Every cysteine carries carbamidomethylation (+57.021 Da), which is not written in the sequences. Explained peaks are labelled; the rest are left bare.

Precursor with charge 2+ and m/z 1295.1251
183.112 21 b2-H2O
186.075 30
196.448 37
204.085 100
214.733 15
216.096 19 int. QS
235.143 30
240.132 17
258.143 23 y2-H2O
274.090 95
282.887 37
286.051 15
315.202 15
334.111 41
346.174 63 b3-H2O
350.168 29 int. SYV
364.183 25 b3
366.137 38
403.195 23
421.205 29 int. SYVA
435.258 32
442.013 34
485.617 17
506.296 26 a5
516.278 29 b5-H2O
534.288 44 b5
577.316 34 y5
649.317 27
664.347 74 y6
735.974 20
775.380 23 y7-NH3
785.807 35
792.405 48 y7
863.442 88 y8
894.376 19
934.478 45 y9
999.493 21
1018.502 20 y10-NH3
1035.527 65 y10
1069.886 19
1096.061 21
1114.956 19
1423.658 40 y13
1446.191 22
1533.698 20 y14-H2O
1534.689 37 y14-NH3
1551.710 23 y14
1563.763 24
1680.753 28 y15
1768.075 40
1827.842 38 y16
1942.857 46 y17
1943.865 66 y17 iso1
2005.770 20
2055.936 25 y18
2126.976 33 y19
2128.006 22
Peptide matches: {"LSYVALDFEQEMQTAAQSSTLEK": 0.99}
Intensity explained: 55%
Bonds covered: 14 of 22
Measured neutral mass: 2588.236 Da

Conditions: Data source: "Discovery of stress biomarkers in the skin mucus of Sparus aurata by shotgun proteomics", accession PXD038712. The sample was prepared from Sparus aurata. Proteolysis: trypsin. Acquisition instrument: Q Exactive.